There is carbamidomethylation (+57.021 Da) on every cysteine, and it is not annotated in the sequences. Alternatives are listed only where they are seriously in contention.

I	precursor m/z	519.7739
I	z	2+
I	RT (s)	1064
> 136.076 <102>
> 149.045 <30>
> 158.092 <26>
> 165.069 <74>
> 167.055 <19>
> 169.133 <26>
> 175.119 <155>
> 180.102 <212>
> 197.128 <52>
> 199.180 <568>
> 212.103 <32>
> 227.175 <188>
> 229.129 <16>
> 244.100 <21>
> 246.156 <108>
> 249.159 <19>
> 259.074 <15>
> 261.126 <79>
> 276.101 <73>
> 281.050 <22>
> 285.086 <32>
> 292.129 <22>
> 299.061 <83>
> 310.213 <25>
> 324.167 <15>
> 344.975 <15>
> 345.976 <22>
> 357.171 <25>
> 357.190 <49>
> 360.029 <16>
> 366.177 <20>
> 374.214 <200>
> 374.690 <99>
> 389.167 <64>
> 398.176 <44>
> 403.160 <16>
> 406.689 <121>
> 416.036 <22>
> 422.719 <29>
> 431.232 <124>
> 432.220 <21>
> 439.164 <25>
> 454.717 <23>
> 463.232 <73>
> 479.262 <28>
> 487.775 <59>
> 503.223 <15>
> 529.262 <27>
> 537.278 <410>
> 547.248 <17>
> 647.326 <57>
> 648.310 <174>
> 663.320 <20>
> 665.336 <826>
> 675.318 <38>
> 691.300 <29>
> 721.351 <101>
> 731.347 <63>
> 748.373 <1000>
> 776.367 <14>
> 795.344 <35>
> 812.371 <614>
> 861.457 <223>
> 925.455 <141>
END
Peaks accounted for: 175.12 y1 +R, 246.16 y2 +A, 537.28 y4 +YQ, 812.37 y6 +M(ox)Q, 406.69 y6²⁺, 925.46 y7 +L, 463.23 y7²⁺, 227.18 b2 +IL, 374.21 b3 +M(ox), 665.34 b5 +QY, 158.09 y1-NH3, 229.13 y2-NH3, 357.19 y3-NH3, 748.37 y6-CH4SO, 795.34 y6-NH3, 374.69 y6-CH4SO²⁺, 398.18 y6-NH3²⁺, 861.46 y7-CH4SO, 431.23 y7-CH4SO²⁺, 454.72 y7-NH3²⁺, 310.21 b3-CH4SO, 647.33 b5-H2O, 648.31 b5-NH3, 776.37 b6-NH3, 199.18 a2, 487.78 precursor-CH4SO²⁺, 261.13 internal LM(ox), 276.10 internal M(ox)Q, 292.13 internal QY, 439.16 internal M(ox)QY, 136.08 Imm-Y
Proposed sequence: ILM(ox)QYQAR - 0.99
Mods: oxidation on M3
Monoisotopic mass: 1037.5328 Da
Error: +0.4 ppm
Share of listed intensity explained: 82%
Stretches of unproven order: none

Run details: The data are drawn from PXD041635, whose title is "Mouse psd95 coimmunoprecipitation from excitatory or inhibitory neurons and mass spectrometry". The sample was taken from Mus musculus. Sample conditions: genotype: PSD95-GFP knock-in, Cre in CaMKII excitatory neurons; neuron type: excitatory; extract: GFP nanobody pull-down of PSD95 complexes. The digestion used trypsin. The instrument in this experiment was LTQ; ions were fragmented by HCD.